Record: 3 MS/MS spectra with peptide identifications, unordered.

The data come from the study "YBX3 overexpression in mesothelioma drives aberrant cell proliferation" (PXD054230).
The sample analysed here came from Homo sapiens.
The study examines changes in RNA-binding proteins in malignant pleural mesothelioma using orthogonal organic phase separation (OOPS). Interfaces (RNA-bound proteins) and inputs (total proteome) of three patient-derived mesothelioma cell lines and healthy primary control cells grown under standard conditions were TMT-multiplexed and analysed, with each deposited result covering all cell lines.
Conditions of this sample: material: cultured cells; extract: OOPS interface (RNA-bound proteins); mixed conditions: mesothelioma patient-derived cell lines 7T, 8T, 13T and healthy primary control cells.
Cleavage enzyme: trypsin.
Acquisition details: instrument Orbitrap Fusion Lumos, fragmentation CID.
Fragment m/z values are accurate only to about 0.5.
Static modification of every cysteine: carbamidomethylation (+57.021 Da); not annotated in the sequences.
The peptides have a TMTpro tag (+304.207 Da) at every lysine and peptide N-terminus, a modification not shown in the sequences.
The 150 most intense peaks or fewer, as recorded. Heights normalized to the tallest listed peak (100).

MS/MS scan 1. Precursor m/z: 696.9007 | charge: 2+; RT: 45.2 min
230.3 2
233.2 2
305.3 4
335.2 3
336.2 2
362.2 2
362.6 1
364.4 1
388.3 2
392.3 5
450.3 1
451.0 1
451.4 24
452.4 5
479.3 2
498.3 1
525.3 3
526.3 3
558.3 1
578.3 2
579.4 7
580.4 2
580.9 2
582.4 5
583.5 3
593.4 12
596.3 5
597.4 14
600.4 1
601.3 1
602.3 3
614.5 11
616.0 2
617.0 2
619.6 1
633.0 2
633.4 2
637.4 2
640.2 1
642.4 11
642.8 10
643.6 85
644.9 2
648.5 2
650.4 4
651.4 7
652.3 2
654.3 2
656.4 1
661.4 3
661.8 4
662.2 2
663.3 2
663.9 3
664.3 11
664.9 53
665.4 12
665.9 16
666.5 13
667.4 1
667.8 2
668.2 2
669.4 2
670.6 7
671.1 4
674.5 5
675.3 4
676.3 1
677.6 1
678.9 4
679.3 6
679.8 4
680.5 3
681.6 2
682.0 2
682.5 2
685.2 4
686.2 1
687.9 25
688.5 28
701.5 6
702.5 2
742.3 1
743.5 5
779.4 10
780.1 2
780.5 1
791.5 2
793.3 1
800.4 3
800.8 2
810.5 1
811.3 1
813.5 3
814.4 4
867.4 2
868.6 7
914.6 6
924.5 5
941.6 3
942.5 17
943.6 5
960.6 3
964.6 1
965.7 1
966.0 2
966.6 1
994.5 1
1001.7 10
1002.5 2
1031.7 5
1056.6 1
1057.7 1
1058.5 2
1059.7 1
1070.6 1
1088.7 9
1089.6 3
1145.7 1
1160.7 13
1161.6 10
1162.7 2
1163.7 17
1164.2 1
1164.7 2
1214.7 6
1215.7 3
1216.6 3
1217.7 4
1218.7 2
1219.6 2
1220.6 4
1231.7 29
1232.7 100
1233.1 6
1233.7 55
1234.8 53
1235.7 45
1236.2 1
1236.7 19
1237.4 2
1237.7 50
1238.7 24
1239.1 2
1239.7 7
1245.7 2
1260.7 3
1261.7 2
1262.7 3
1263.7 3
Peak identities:
ion	m/z
y1	451.4
y2	614.5
y3	701.5
y4	800.4
y5	914.6
y6	1001.7
b1	392.3
b3	593.4
b5	779.4
b6	942.5
y2-NH3	597.4
b6-H2O	924.5
precursor-H2O(2+)	687.9
y1 isotope	452.4
y3 isotope	702.5
b6 isotope	943.6
y6 isotope	1002.5
Likeliest peptide: SSNVSYK
Est. probability: 0.90
Matched intensity: 15%
From protein: Cation-independent mannose-6-phosphate receptor (IGF2R, P11717)
Location: 2346-2352

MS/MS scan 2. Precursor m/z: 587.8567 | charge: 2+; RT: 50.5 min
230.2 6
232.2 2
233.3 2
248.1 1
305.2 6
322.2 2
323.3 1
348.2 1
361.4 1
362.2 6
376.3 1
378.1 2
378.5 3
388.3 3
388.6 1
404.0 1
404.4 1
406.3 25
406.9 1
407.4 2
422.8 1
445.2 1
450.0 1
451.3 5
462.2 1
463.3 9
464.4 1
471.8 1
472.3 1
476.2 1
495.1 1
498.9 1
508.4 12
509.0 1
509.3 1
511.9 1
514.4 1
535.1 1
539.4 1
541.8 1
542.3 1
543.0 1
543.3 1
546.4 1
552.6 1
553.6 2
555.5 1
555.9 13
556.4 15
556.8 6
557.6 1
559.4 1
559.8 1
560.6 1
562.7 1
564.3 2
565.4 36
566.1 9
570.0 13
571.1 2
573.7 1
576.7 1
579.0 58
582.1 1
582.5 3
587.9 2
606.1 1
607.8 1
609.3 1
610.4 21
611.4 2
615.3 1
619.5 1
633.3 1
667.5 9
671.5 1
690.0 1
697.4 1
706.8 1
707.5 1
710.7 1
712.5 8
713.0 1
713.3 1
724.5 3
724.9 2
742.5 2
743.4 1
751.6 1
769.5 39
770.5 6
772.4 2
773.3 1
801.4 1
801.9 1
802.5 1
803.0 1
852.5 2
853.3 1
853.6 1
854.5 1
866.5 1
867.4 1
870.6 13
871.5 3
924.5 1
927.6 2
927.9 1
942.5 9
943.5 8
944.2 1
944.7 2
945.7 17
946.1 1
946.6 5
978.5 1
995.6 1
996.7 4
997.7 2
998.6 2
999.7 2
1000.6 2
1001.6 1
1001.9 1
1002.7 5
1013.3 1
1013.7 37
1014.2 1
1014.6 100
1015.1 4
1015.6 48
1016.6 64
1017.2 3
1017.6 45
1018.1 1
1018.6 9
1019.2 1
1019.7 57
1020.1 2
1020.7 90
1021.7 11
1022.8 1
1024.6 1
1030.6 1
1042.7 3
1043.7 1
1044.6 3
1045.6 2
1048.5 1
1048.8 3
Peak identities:
ion	m/z
y3	388.3
y5	556.4
y6	712.5
y7	769.5
b1	406.3
b2	463.3
precursor-H2O(2+)	579.0
b2 isotope	464.4
Likeliest peptide: TGRAPRGR
Est. probability: 0.90
Matched intensity: 16%
From protein: Protein C-mannosyl-transferase DPY19L1 (DPY19L1, Q2PZI1)
Location: 17-24

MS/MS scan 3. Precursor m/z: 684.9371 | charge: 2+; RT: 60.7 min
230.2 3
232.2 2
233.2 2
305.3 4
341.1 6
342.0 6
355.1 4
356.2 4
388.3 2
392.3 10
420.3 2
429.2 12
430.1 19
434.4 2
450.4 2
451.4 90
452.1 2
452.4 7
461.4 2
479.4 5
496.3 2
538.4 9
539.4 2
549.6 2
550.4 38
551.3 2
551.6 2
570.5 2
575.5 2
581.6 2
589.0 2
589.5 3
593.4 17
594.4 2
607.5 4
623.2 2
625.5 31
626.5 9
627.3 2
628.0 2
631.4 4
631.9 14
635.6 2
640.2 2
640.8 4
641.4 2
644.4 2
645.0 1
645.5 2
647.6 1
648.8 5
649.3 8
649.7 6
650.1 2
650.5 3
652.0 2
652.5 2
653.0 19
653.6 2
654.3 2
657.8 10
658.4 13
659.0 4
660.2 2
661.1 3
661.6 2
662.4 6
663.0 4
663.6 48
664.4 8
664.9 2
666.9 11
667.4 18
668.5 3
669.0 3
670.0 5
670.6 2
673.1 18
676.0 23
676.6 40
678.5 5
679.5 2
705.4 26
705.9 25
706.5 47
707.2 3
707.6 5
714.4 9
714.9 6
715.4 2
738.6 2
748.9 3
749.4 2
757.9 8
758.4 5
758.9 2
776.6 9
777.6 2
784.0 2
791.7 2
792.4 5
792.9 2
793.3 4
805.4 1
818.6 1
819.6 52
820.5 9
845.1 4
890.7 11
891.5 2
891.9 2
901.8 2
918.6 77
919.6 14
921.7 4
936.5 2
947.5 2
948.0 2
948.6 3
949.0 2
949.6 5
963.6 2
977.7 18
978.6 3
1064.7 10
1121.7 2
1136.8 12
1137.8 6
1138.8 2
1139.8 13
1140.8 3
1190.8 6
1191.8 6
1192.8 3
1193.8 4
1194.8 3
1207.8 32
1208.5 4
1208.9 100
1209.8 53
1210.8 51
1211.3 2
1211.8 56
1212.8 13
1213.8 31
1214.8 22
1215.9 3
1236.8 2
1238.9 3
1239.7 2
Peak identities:
ion	m/z
y2	550.4
y3	663.6
y4	776.6
y5	890.7
y6	977.7
b1	392.3
b2	479.4
b3	593.4
b4	706.5
b5	819.6
b6	918.6
b2-H2O	461.4
a4	678.5
y1 or a2	451.4
precursor-H2O(2+)	676.0
y2 isotope	551.3
b3 isotope	594.4
y3 isotope	664.4
y4 isotope	777.6
b5 isotope	820.5
y5 isotope	891.5
b6 isotope	919.6
y6 isotope	978.6
Likeliest peptide: SSNILVK
Est. probability: 0.99
Matched intensity: 34%
From protein: TGF-beta receptor type-2 (TGFBR2, P37173)
Location: 382-388